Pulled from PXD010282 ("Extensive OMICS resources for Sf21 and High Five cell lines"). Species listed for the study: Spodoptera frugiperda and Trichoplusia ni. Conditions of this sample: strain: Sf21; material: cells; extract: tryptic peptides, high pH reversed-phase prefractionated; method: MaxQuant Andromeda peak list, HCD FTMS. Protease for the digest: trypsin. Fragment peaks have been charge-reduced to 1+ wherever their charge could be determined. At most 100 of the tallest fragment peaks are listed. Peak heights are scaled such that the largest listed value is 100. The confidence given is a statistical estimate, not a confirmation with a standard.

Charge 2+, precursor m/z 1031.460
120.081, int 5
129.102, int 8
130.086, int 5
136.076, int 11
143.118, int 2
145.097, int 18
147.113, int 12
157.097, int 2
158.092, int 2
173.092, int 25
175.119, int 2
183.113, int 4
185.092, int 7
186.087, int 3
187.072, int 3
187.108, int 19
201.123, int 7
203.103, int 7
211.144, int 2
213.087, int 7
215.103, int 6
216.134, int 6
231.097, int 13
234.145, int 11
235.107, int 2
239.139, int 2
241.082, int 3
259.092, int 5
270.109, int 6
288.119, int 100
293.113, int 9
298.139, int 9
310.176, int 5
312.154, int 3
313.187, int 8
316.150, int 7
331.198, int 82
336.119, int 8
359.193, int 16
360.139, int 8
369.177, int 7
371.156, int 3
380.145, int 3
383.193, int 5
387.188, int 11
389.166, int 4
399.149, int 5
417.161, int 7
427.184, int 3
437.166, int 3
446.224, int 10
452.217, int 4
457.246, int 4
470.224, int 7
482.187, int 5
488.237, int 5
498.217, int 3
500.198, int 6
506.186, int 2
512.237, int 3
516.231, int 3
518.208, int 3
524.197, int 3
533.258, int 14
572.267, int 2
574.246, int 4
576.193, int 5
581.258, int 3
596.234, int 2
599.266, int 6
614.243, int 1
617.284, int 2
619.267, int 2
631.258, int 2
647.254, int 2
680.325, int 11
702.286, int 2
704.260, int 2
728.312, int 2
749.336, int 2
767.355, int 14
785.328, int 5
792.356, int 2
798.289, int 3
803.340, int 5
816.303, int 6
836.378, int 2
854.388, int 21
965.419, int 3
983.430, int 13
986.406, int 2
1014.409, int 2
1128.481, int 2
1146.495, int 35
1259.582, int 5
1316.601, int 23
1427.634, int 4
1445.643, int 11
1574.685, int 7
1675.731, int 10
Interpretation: TADVTEEGIYESSFSDPSK 0.99
Monoisotopic mass: 2060.9062 Da
Share of listed intensity explained: 84%
Bonds covered: 17 of 18
Protein's organism: Spodoptera frugiperda
Ion assignments: y_1 = 147.113; y_2 = 234.145; y_3 = 331.198; y_4 = 446.224; y_5 = 533.258; y_6 = 680.325; y_7 = 767.355; y_8 = 854.388; y_9 = 983.430; y_10 = 1146.495; y_11 = 1259.582; y_12 = 1316.601; y_13 = 1445.643; y_14 = 1574.685; y_15 = 1675.731; b_2 = 173.092; b_3 = 288.119; b_4 = 387.188; b_5 = 488.237; b_8 = 803.340; y_1-H2O = 129.102; y_1-NH3 = 130.086; y_2-H2O = 216.134; y_3-H2O = 313.187; y_5-NH3 = 516.231; y_8-H2O = 836.378; y_9-H2O = 965.419; y_10-H2O = 1128.481; y_13-H2O = 1427.634; b_3-H2O = 270.109; b_4-H2O = 369.177; b_5-H2O = 470.224; b_6-H2O = 599.266; b_7-H2O = 728.312; b_8-H2O = 785.328; a_2 = 145.097; a_4 = 359.193; internal PS-CO = 157.097; internal VT-H2O = 183.113; internal PS = 185.092; internal AD = 187.072; internal DV-CO = 187.108; internal VT = 201.123; internal TE-CO = 203.103; internal DP = 213.087; internal DV = 215.103; internal TE = 231.097; internal SF = 235.107; internal EE-H2O = 241.082; internal EE = 259.092; internal YE = 293.113; internal DVT-H2O = 298.139; internal DVT = 316.150; internal TEE = 360.139; internal YES = 380.145; internal TEEG = 417.161; internal SFSD = 437.166; immonium F = 120.081; immonium Y = 136.076